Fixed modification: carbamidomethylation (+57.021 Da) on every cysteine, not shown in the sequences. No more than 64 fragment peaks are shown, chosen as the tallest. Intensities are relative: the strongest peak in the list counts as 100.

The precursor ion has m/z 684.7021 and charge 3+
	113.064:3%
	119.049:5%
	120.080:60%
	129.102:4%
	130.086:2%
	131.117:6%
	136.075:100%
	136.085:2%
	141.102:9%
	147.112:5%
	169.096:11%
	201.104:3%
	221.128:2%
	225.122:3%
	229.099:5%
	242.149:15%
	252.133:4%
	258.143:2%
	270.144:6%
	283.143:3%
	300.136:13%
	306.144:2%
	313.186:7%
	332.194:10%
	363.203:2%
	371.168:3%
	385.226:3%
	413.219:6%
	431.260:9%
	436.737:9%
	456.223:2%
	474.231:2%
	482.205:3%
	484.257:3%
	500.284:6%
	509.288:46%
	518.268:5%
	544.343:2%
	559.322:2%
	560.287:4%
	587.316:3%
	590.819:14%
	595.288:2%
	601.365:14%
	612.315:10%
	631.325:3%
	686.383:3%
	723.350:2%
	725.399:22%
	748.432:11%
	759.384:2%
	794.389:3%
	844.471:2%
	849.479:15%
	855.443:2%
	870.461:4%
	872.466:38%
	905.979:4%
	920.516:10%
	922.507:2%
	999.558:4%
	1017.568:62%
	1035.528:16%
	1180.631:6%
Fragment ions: 147.112 = y1+ +K | 332.194 = y3+ +GQ | 431.260 = y4+ +V | 544.343 = y5+ +I | 601.365 = y6+ +G | 748.432 = y7+ +F | 849.479 = y8+ +T | 920.516 = y9+ +A | 1017.568 = y10+ +P | 509.288 = y10++ | 1180.631 = y11+ +Y | 590.819 = y11++ | 870.461 = y16++ | 905.979 = y17++ +A | 242.149 = b2+ +LQ | 313.186 = b3+ +A | 612.315 = b6+ +PMA | 725.399 = b7+ +L | 872.466 = b8+ +F | 1035.528 = b9+ +Y | 129.102 = y1-H2O+ | 130.086 = y1-NH3+ | 258.143 = y2-NH3+ | 999.558 = y10-H2O+ | 500.284 = y10-H2O++ | 225.122 = b2-NH3+ | 595.288 = b6-NH3+ | 855.443 = b8-NH3+ | 844.471 = a8+ | 141.102 = int. AP-CO | 169.096 = int. AP | 201.104 = int. PM-CO | 229.099 = int. PM | 252.133 = int. PAT-H2O | 270.144 = int. PAT | 300.136 = int. APM | 306.144 = int. TFG | 413.219 = int. PMAL | 474.231 = int. PATFG | 560.287 = int. PMALF | 587.316 = int. PATFGI | 723.350 = int. PMALFY | 120.080 = F immonium | 136.075 = Y immonium
Shortlist:
1) LQAPMALFYPATFGIVGQK (confidence 99%)
Mods: none
Molecular formula: C98H150N22O24S
Intensity explained: 90%
Backbone bonds with an ion: 14 of 18
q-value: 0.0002
Protein match: Actin-related protein 8 (ACTR8, Q9H981)
Residues the ladder does not order: L1-Q2, P4-A6, G17-Q18

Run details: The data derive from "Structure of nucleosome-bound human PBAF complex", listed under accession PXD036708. Taxonomy: Homo sapiens. enzyme=trypsin. Acquisition details: instrument Q Exactive, fragmentation HCD.